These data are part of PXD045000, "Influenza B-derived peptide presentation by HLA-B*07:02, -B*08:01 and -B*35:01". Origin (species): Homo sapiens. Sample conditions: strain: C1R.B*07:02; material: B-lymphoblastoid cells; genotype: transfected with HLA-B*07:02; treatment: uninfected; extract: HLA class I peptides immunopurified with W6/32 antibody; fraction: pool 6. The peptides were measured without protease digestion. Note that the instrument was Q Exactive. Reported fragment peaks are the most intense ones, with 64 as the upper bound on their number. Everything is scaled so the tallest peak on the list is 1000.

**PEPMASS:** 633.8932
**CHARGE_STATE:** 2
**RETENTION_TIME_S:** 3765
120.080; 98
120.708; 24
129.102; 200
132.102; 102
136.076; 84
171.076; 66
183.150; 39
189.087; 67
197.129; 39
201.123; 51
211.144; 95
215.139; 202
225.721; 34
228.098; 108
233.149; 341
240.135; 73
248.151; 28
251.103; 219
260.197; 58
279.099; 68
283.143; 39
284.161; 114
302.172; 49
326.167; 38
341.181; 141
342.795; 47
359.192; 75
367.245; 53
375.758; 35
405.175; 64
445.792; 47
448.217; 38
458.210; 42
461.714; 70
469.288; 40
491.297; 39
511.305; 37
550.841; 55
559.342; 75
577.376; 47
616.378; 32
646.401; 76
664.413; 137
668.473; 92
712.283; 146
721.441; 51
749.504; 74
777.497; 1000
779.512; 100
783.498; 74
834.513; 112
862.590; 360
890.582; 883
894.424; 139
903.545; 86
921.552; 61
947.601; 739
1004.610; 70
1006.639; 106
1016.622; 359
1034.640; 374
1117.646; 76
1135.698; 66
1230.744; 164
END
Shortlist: {"IPRPLSLIGSTL": "99%"}
Mods: none; Formula: C58H103N15O16; Precursor error: +0.9 ppm; Bond coverage: 9 of 11; From protein: Dedicator of cytokinesis protein 10 (DOCK10, Q96BY6); Taxon: Homo sapiens; Stretches of unproven order: I1-P2, P4-L5
Peak assignments:
777.497: b7
890.582: b8
947.601: b9
1034.640: b10
862.590: a8
1016.622: b10-H2O
233.149: y2
215.139: y2-H2O
664.413: b6
1006.639: a10
132.102: y1
211.144: b2
646.401: b6-H2O
559.342: b11-H2O++
359.192: y4-H2O
749.504: a7
189.087: int. ST
171.076: int. ST-H2O
367.245: b3
201.123: int. LS
302.172: y3-H2O
577.376: b5
445.792: b8++
183.150: a2